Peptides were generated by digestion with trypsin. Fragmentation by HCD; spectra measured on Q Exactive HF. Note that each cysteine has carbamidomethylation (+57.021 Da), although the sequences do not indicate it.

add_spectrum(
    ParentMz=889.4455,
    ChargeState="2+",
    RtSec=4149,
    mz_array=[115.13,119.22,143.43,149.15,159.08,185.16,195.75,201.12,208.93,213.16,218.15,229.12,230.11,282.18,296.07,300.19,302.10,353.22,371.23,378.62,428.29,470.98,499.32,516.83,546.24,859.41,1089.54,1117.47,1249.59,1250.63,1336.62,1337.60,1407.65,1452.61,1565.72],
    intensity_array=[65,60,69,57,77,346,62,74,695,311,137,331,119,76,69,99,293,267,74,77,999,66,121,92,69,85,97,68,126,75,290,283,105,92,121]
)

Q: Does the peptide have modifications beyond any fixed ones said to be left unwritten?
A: Yes, the peptide has deamidation on N10.

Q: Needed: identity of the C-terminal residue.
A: That is lysine (K).

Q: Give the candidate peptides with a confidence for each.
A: {"IVSAASCTTN[Deamidated]CLAPLAK": "90%"}

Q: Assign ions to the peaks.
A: 218.15: y2, 428.29: y4, 499.32: y5, 1089.54: y10, 1249.59: y11, 1336.62: y12, 1407.65: y13, 1565.72: y15, 213.16: b2, 300.19: b3, 371.23: b4, 201.12: y2-NH3, 282.18: b3-H2O, 353.22: b4-H2O, 185.16: a2, 159.08: internal-SA, 230.11: internal-SAA